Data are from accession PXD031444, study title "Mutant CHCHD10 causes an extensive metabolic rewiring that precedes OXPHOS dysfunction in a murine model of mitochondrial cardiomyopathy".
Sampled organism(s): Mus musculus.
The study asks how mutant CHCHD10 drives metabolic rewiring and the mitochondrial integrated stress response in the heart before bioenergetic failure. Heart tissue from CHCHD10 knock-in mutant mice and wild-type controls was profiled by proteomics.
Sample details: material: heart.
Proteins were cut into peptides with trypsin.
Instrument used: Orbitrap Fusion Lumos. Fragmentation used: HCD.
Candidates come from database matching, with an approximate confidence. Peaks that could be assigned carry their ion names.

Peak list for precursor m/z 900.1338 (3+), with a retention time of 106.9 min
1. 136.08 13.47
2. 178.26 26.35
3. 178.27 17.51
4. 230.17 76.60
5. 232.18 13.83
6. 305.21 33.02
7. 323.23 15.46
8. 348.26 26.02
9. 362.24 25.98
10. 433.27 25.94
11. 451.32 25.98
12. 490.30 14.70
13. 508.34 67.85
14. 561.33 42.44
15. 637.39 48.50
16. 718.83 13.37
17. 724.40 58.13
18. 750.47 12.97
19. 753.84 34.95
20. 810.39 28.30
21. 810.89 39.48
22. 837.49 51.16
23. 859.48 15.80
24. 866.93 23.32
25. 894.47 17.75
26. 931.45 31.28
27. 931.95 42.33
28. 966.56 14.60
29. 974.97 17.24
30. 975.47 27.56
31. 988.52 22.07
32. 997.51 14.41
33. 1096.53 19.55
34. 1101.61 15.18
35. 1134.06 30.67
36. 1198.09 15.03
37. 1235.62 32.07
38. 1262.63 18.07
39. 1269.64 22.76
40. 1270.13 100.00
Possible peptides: none found